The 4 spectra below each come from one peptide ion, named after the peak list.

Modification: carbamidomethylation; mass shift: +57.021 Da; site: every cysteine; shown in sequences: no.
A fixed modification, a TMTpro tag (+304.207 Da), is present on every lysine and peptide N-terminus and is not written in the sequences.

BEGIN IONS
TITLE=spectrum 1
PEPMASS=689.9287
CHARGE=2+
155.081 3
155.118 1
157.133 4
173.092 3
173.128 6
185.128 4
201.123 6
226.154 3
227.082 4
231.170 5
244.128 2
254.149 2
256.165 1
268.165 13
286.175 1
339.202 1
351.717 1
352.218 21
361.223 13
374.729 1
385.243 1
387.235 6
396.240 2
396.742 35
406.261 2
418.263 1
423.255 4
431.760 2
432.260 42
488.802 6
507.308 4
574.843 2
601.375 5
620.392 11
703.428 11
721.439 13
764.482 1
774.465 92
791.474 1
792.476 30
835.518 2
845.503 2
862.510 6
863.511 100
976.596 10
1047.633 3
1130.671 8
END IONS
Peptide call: TTLTAAIATVL (confidence 0.99)
Bond coverage: 9 of 10
Precursor neutral mass: 1377.843 Da
Ions assigned: 231.170 y2+ | 406.261 b1+ | 507.308 b2+ | 620.392 b3+ | 721.439 b4+ | 792.476 b5+ | 863.511 b6+ | 976.596 b7+ | 1047.633 b8+ | 385.243 y4-H2O+ | 703.428 b4-H2O+ | 774.465 b5-H2O+ | 845.503 b6-H2O+ | 1130.671 b9-H2O+ | 764.482 a5+ | 835.518 a6+ | 155.081 internal-TA-H2O | 157.133 internal-AI-CO | 173.092 internal-TA | 173.128 internal-TV-CO | 185.128 internal-AI | 201.123 internal-TV | 244.128 internal-TAA | 256.165 internal-AAI | 268.165 internal-LTA-H2O | 286.175 internal-LTA

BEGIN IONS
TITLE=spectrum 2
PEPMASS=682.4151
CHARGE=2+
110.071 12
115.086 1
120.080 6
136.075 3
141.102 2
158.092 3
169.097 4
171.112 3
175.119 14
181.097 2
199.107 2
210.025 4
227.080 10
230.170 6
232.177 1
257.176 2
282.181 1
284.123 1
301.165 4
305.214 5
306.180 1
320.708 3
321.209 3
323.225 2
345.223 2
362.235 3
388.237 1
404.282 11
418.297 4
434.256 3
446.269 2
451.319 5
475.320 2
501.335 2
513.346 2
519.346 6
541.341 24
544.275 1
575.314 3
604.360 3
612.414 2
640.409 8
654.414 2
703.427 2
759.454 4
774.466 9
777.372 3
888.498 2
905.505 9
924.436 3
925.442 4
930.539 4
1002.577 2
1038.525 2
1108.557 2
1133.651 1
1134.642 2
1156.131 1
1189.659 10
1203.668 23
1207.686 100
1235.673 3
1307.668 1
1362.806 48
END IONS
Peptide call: GIEVAMIAVR as its M+1 isotope (confidence 0.90)
Bond coverage: 8 of 9
Precursor neutral mass: 1362.816 Da (M+1 peak)
Ions assigned: 175.119 y1+ | 345.223 y3+ | 759.454 y7+ | 888.498 y8+ | 362.235 b1+ | 475.320 b2+ | 604.360 b3+ | 703.427 b4+ | 774.466 b5+ | 905.505 b6+ | 158.092 y1-NH3+ | 1362.806 p+ | 305.214 intact tag

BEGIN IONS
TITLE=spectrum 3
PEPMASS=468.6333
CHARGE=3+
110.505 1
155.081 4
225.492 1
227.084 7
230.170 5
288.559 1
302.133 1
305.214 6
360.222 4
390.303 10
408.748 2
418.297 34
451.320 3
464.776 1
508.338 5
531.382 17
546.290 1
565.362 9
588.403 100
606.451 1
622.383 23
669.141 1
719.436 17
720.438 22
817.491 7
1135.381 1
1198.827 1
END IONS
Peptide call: LLGPPGGGK (confidence 0.99)
Bond coverage: 8 of 8
Precursor neutral mass: 1402.878 Da
Ions assigned: 451.320 y1+ | 508.338 y2+ | 565.362 y3+ | 622.383 y4+ | 719.436 y5+ | 360.222 y5++ | 408.748 y6++ | 418.297 b1+ | 531.382 b2+ | 588.403 b3+ | 390.303 a1+ | 155.081 internal-GP | 305.214 intact tag

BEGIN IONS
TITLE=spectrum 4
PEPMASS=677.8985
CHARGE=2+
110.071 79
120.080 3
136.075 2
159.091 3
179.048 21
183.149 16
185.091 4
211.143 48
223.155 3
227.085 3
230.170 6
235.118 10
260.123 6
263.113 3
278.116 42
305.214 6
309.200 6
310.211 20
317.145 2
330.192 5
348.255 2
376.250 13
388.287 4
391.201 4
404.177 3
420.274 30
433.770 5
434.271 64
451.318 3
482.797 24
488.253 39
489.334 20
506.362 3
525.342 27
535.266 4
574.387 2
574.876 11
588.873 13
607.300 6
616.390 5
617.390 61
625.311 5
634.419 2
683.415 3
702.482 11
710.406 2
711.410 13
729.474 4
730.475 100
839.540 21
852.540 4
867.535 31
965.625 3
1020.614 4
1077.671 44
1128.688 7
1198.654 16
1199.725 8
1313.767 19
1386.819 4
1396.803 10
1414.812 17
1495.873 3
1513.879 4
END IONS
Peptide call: AIQLHPLVC (confidence 0.99)
Bond coverage: 8 of 8
Precursor neutral mass: 1353.782 Da
Ions assigned: 179.048 y1+ | 278.116 y2+ | 391.201 y3+ | 488.253 y4+ | 625.311 y5+ | 376.250 b1+ | 489.334 b2+ | 617.390 b3+ | 730.475 b4+ | 867.535 b5+ | 434.271 b5++ | 482.797 b6++ | 1077.671 b7+ | 588.873 b8++ | 348.255 a1+ | 702.482 a4+ | 839.540 a5+ | 183.149 internal-PL-CO | 211.143 internal-PL | 235.118 internal-HP | 310.211 internal-PLV | 110.071 immonium H | 305.214 intact tag

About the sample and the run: The digest was prepared with trypsin. Acquisition instrument: Orbitrap Exploris 480. Fragment m/z values are singly charged equivalents where a charge could be assigned, and as recorded otherwise.